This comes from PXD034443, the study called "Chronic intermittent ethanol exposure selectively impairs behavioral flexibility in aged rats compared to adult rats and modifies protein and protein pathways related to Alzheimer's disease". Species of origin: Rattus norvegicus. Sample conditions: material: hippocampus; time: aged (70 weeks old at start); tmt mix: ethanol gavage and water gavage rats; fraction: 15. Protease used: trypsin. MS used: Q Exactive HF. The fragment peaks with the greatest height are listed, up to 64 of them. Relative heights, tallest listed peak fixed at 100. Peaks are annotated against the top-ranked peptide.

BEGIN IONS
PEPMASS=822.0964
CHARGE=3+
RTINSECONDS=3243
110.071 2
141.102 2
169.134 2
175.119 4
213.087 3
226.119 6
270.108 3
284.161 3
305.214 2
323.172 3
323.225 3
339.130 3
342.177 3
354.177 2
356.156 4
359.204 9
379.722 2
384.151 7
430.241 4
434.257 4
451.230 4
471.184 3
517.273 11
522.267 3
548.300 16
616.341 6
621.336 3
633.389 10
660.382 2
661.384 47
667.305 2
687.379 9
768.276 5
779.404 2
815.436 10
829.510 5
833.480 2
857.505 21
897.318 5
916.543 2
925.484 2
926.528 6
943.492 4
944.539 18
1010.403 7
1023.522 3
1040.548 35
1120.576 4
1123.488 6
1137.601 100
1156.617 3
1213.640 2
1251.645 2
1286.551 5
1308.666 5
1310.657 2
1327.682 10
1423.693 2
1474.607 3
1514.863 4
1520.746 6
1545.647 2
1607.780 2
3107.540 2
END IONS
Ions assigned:
| m/z | ion |
|---|---|
| 175.119 | y1 |
| 359.204 | y3 |
| 430.241 | y4 |
| 517.273 | y5 |
| 616.341 | y6 |
| 687.379 | y7 |
| 815.436 | y8 |
| 943.492 | y9 |
| 1040.548 | y10 |
| 1137.601 | y11 |
| 1251.645 | y12 |
| 1308.666 | y13 |
| 1423.693 | y14 |
| 1520.746 | y15 |
| 1607.780 | y16 |
| 434.257 | b1 |
| 548.300 | b2 |
| 661.384 | b3 |
| 857.505 | b5 |
| 944.539 | b6 |
| 1156.617 | b8 |
| 1213.640 | b9 |
| 1327.682 | b10 |
| 342.177 | y3-17 |
| 925.484 | y9-18 |
| 1023.522 | y10-17 |
| 1120.576 | y11-17 |
| 926.528 | b6-18 |
| 1310.657 | b10-17 |
| 633.389 | a3 |
| 829.510 | a5 |
| 916.543 | a6 |
| 213.087 | internal PD |
| 226.119 | internal PQ |
| 270.108 | internal PDG |
| 284.161 | internal PVS |
| 323.172 | internal PPQ |
| 354.177 | internal PQQ |
| 384.151 | internal PDGN |
| 451.230 | internal PPQQ |
| 522.267 | internal PPQQA |
| 621.336 | internal PPQQAV |
| 305.214 | intact tag |
Ranking:
* (+304.21)-ENLPVSPDGNPPQQAVSAPSR, secure
Mass error: -0.2 ppm
Backbone bonds with an ion: 18 of 20
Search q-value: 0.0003
Species: Rattus norvegicus
Residues the ladder does not order: P4-V5, P19-S20